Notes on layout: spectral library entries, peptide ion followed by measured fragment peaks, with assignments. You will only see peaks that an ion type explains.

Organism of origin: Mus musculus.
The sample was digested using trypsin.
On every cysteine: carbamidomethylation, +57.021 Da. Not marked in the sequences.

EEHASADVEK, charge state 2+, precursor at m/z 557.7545
102.0552	219 (a1)
110.0715	1000 (immonium H)
129.1022	639 (y1-18)
130.0862	408 (y1-17)
147.1127	641 (y1)
209.1042	155 (internal-HA)
231.0957	96 (a2)
241.0816	52 (b2-18)
258.1446	349 (y2-18)
267.1072	74 (internal-EH)
276.1550	213 (y2)
345.1392	46 (internal-ASAD)
375.2233	235 (y3)
378.1405	440 (b3-18)
396.1507	317 (b3)
419.7043	63 (y8-18(2+))
428.7113	613 (y8(2+))
439.1912	52 (a4)
449.1789	170 (b4-18)
467.1886	115 (b4)
484.2230	134 (y9-18(2+))
490.2517	46 (y4)
493.2330	86 (y9(2+))
536.2066	89 (b5-18)
548.7447	557 (precursor-18(2+))
561.2834	78 (y5)
607.2504	66 (b6-18)
648.3189	385 (y6)
719.3545	537 (y7)
722.2717	338 (b7-18)
740.2810	262 (b7)
811.3589	48 (a8)
821.3426	100 (b8-18)
838.4028	47 (y8-18)
839.3468	121 (b8)
856.4211	154 (y8)
950.3795	81 (b9-18)
968.3937	69 (b9)
Est. probability: 99%